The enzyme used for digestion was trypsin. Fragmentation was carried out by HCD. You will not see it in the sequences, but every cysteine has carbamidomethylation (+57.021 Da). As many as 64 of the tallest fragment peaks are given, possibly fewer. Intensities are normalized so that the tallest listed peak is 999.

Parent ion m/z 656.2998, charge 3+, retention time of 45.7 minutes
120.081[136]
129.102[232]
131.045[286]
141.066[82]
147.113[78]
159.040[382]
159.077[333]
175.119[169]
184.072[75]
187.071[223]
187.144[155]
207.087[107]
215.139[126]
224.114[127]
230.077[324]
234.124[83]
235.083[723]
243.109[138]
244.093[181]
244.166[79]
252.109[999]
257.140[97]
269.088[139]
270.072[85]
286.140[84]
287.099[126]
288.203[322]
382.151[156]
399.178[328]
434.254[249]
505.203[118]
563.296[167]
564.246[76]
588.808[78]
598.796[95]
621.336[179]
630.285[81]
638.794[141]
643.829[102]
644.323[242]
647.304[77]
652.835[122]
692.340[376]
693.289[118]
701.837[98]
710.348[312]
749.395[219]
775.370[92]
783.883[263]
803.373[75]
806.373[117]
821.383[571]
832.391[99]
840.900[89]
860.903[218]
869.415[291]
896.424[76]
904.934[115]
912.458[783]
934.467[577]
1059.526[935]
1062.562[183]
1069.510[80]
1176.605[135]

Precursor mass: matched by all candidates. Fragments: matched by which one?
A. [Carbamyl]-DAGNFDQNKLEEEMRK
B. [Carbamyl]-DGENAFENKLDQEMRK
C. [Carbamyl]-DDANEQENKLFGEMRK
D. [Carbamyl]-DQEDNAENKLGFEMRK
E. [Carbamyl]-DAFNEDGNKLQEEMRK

[Carbamyl]-DAGNFDQNKLEEEMRK, option A.

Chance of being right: 0.99
Ions assigned: F immonium (120.081) | y1-H2O (129.102) | a1 (131.045) | y1 (147.113) | b1 (159.040) | b2 (230.077) | QN internal (243.109) | DQ internal (244.093) | b3-H2O (269.088) | b3 (287.099) | y3 (434.254) | NFDQ internal (505.203) | y4 (563.296) | y9++ (588.808) | y10-H2O++ (643.829) | y10-NH3++ (644.323) | y10++ (652.835) | y5 (692.340) | y11-NH3++ (701.837) | y11++ (710.348) | y12-NH3++ (775.370) | y12++ (783.883) | y6-H2O (803.373) | y6 (821.383) | y13-NH3++ (832.391) | y13++ (840.900) | y14-NH3++ (860.903) | y14++ (869.415) | y15-NH3++ (896.424) | y15++ (904.934) | y7 (934.467) | y8 (1062.562) | y9 (1176.605)